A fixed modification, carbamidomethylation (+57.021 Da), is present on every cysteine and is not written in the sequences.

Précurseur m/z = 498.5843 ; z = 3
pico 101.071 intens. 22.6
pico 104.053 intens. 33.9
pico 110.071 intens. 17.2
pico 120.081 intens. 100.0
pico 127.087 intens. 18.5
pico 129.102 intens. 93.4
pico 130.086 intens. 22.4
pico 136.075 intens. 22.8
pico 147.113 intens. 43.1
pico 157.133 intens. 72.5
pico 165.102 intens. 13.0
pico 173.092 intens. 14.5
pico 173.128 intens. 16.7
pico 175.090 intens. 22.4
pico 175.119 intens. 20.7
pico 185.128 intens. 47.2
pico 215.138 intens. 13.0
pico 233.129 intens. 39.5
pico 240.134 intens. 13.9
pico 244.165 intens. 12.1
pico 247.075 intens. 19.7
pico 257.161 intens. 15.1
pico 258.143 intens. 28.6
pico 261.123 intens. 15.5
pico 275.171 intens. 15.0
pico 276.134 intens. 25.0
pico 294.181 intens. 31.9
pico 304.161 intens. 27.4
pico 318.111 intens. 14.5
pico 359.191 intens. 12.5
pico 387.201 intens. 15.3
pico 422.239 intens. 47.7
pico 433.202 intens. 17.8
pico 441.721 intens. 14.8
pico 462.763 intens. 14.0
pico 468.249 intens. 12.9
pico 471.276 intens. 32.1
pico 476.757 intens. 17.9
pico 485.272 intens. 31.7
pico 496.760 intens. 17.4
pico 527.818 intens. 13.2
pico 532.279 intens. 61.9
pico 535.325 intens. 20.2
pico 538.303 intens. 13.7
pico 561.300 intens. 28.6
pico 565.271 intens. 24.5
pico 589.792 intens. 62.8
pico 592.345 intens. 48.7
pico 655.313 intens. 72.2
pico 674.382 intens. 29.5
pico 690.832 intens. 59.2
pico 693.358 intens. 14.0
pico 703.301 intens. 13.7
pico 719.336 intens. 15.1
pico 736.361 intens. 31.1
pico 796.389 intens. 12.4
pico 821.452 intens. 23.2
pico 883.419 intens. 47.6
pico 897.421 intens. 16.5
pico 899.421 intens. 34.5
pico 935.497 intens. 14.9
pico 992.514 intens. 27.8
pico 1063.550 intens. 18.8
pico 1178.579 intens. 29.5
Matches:
  IAMDAGNFLKEER (0.99)
Formula: C64H104N18O21S
Calculated mass: 1492.7344 Da
Cleavages seen: 12 of 12
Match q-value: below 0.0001
Taxon: Bacteroides intestinalis
Precursor neutral mass: 1492.731 Da
Residues the ladder does not order: none
Peak annotations:
imm F: 120.081
a2: 157.133
y11²⁺: 655.313
y10²⁺: 589.792
y9²⁺: 532.279
y12²⁺: 690.832
b2: 185.128
imm M: 104.053
y5: 674.382
y10: 1178.579
internal KE: 258.143
y4: 561.300
y8: 992.514
y2: 304.161
y6: 821.452
y1: 175.119
internal MD: 247.075
y9: 1063.550
y3: 433.202
y8²⁺: 496.760
y7: 935.497
internal AMD: 318.111
internal KE-H2O: 240.134
y7²⁺: 468.249

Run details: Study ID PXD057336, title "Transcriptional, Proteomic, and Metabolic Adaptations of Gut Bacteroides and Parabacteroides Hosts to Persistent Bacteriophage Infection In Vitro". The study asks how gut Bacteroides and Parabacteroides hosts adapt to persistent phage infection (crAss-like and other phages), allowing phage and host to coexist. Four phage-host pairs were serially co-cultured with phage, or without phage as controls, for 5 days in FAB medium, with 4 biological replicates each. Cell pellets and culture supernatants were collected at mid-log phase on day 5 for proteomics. Protein cleavage by trypsin. MS/MS on Orbitrap Exploris 480, fragmentation by HCD.